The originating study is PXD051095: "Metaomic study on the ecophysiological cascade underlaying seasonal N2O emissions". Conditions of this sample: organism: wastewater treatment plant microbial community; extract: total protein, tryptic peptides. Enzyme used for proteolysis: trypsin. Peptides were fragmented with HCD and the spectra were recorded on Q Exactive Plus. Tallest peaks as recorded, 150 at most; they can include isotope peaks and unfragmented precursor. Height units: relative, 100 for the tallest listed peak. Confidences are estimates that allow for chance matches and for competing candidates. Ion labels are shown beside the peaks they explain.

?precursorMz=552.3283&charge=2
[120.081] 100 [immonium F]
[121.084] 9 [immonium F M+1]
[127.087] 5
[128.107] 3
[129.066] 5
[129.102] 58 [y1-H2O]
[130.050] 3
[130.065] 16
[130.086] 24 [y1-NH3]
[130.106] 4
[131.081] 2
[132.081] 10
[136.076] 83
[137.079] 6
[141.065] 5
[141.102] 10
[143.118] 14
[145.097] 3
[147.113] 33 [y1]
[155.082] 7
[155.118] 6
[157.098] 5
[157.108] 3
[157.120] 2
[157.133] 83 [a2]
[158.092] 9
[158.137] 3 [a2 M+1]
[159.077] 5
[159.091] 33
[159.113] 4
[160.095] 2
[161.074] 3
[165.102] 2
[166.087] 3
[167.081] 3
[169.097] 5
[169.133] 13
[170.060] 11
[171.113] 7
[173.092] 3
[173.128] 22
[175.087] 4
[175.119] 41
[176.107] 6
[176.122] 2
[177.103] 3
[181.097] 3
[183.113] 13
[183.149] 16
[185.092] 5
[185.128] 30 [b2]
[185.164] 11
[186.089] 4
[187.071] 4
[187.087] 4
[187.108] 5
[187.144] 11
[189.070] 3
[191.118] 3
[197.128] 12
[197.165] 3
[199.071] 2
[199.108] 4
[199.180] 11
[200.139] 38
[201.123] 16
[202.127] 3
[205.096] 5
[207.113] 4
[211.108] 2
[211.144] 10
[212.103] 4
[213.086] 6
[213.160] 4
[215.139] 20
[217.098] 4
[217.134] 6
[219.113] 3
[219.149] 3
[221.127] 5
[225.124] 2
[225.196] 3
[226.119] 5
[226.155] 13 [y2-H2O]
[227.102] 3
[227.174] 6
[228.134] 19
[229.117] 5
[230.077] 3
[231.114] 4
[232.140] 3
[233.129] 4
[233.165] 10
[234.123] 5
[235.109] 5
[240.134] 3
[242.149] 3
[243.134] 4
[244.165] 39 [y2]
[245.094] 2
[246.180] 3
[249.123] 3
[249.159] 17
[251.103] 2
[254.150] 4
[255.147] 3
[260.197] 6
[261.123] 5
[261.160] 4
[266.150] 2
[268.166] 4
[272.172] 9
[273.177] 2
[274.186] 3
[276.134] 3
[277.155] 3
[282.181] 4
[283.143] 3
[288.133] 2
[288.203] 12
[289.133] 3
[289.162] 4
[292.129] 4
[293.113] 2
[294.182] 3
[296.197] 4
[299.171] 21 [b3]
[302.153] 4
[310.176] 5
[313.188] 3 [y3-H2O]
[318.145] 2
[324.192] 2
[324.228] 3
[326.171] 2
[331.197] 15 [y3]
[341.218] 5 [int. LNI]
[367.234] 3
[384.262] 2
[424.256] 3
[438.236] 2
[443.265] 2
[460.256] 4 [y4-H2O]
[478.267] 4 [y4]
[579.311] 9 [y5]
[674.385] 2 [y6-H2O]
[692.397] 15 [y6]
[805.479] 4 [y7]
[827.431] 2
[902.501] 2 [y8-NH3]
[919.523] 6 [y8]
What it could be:
- ALNILTFSPK (prob. 99%)
Mods: none
Chemical formula: C52H86N12O14
Precursor error: +3.1 ppm
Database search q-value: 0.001
Precursor neutral mass: 1102.642 Da
Order not fixed by the main ion series: A1-L2